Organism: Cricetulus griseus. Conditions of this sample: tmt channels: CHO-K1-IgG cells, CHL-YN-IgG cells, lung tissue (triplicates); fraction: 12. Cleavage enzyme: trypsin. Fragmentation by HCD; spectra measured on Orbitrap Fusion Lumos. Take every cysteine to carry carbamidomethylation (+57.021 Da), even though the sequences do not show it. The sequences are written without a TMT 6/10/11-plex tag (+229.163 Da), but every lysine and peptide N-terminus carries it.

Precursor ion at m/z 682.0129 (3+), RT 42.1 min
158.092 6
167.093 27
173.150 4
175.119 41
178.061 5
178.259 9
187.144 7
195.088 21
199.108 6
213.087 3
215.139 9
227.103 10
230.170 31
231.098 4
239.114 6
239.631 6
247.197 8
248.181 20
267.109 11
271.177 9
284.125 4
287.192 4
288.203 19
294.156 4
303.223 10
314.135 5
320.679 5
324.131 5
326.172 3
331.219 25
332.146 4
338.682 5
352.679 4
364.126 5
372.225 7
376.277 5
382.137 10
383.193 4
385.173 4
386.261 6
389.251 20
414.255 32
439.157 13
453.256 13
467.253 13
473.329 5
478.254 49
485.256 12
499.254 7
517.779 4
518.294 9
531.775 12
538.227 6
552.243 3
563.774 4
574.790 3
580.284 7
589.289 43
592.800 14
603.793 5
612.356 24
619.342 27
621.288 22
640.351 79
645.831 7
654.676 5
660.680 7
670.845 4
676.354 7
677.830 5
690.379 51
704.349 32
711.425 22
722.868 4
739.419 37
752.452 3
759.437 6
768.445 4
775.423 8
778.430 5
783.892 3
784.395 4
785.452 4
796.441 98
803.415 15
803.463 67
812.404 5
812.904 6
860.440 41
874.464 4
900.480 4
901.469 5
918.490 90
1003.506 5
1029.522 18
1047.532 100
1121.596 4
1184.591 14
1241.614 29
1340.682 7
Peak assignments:
1047.53,y_9
796.44,b_6-CH4SO
918.49,y_8
640.35,b_4-CH4SO
803.46,y_7
690.38,y_6
478.25,b_2
860.44,b_6
175.12,y_1
739.42,b_5-CH4SO
704.35,b_4
414.26,b_2-CH4SO
230.17,whole tag
1241.61,y_11
619.34,y_5
167.09,int(GH-CO)
331.22,b_1
621.29,b_9++
195.09,int(GH)
389.25,y_3
288.20,y_2
1029.52,y_9-H2O
803.42,b_5
592.80,y_10++
1184.59,y_10
439.16,int(GHED)
267.11,int(HE)
303.22,a_1
382.14,int(HED)
227.10,int(PE)
215.14,int(TI)
271.18,y_2-NH3
518.29,y_4
775.42,a_5
660.68,precursor-CH4SO+++
372.23,y_3-NH3
676.35,a_4
499.25,b_7++
187.14,int(TI-CO)
1340.68,y_12
239.11,int(HE-CO)
158.09,y_1-NH3
199.11,int(PE-CO)
324.13,int(GHE)
364.13,int(HED-H2O)
677.83,b_10++
901.47,y_8-NH3
314.14,int(TET-H2O)
900.48,y_8-H2O
563.77,b_8++
670.85,y_12++
784.40,y_14++ M+1
332.15,int(TET)
231.10,int(TE)
383.19,int(PEVG)
294.16,int(VGH)
785.45,y_7-H2O
213.09,int(TE-H2O)
783.89,y_14++
326.17,int(PEV)
Candidate: TM[+15.9949]PEVGHEDLATETIR
How sure: almost certain
Mods: oxidation on M2
Molecular formula: C83[13C]4H143N22[15N]O31S
Precursor error: +1.1 ppm
Bond coverage: 14 of 15
Source protein: Murinoglobulin-1-like isoform X2 (LOC100760619, A0A9J7H7Y7)